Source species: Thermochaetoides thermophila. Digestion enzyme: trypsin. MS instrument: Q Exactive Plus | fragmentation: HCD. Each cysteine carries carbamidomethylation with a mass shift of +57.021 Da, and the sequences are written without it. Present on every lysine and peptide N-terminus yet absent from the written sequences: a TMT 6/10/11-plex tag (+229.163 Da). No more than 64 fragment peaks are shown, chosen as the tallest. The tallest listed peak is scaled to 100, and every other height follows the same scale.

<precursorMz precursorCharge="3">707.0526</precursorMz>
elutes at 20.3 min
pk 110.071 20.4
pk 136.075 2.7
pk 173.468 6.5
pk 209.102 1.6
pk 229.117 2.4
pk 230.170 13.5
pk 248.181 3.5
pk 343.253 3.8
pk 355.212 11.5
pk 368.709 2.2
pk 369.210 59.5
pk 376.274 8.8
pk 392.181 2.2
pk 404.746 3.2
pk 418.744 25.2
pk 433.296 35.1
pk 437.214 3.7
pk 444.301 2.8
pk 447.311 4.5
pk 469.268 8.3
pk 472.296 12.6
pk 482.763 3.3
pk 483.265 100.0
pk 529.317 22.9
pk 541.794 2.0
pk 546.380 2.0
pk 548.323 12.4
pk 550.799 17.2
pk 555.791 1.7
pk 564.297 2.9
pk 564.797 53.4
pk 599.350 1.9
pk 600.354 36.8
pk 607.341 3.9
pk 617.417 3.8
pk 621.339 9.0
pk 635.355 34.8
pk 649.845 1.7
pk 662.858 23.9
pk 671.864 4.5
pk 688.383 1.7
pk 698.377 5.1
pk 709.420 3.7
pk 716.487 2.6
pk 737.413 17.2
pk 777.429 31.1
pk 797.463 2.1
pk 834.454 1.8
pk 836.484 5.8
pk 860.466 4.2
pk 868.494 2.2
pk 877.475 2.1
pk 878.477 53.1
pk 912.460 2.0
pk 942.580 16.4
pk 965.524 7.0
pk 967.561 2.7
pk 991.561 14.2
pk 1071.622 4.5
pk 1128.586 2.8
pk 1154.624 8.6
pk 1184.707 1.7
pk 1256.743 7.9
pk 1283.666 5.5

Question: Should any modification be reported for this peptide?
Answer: Negative.

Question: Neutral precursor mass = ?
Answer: First m/z − 1.00728, then × 3: 2118.136 Da.

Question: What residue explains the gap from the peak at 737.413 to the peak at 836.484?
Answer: A difference of 99.071 is observed; it matches valine (V), residue mass 99.068.

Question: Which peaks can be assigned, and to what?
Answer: 376.27: y1 +K; 433.30: y2 +G; 548.32: y3 +D; 635.36: y4 +S; 777.43: y6 +AA; 878.48: y7 +T; 991.56: y8 +I; 1154.62: y9 +Y; 1283.67: y10 +E; 529.32: b3 +AID; 600.35: b4 +A; 737.41: b5 +H; 369.21: b5++; 836.48: b6 +V; 418.74: b6++; 965.52: b7 +E; 483.27: b7++; 1128.59: b8 +Y; 564.80: b8++; 621.34: b9++ +I; 671.86: b10++ +T; 688.38: y5-H2O; 860.47: y7-H2O; 555.79: b8-H2O++; 662.86: b10-H2O++; 698.38: b11-H2O++; 709.42: a5; 209.10: int AH; 229.12: int ID; 392.18: int VEY; 437.21: int IDAH; 110.07: immonium H; 136.08: immonium Y; 230.17: tag ion

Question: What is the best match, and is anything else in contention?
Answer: AIDAHVEYITAASDGK (firm)

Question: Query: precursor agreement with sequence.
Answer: Since the calculated m/z is 707.0527, the error works out to -0.1 ppm.

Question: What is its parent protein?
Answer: Carnitine O-acetyltransferase, mitochondrial (CTHT_0034140, G0S646, Chaetomium thermophilum), residues 486 to 501.

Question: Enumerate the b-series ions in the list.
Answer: b3, b4, b5, b6, b7, b8, b9 and b10.